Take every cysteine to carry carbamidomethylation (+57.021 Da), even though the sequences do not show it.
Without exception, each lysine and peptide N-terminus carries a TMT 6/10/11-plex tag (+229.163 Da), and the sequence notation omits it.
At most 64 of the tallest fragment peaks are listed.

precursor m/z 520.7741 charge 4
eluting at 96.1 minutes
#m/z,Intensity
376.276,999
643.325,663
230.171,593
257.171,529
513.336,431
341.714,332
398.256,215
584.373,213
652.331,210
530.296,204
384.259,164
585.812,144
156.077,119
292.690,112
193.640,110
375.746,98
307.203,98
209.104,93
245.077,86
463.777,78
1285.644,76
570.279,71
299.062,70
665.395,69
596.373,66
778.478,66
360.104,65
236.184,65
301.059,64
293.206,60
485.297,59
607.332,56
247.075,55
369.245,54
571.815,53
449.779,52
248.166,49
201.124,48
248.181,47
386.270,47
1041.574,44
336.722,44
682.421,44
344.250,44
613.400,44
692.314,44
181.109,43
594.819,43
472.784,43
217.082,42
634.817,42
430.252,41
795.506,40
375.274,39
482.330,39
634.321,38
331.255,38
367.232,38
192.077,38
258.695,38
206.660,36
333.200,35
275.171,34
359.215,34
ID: RINS[+79.9663]LMDEDIAHK
Certainty: near certain, 99%
Not ruled out: none in contention
Modifications: phosphorylation on S4
Precursor mass error: +4.0 ppm
Backbone bonds with an ion: 7 of 12
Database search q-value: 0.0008
Protein match: Glutamate receptor ionotropic, delta-1 (Grid1, Q61627)
Taxon: Mus musculus
Residues the ladder does not order: I2-N3, S4-D7, E8-D9
Peak assignments: y_1 at 376.276 | b_9-98(2+) at 643.325 | cleaved tag at 230.171 | y_2(2+) at 257.171 | y_2 at 513.336 | b_4-98(2+) at 341.714 | b_5-98(2+) at 398.256 | y_3 at 584.373 | b_8-98(2+) at 585.812 | y_3(2+) at 292.690 | b_1(2+) at 193.640 | b_3(2+) at 307.203 | internal AH at 209.104 | internal DE at 245.077 | b_6-98(2+) at 463.777 | b_9-98 at 1285.644 | b_7(2+) at 570.279 | b_3-17 at 596.373 | internal DED at 360.104 | internal MD at 247.075 | b_1 at 386.270 | b_7-98 at 1041.574 | b_4-98 at 682.421 | b_3 at 613.400 | b_9(2+) at 692.314 | internal AH-28 at 181.109 | internal DE-28 at 217.082 | b_5-98 at 795.506 | b_2-17 at 482.330

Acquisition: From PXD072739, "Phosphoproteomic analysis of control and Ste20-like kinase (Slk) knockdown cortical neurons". Species: Mus musculus. Sample conditions: material: cultured cortical neurons; time: 14-15 days in vitro; medium: Basal Medium Eagle with B-27, FBS, glucose, L-glutamine; extract: phosphopeptide enrichment; mixed conditions: control vector (channels 126-128C) and Slk knockdown shRNA (channels 129N-131). Digested with trypsin. Fragmentation by HCD; spectra measured on Q Exactive.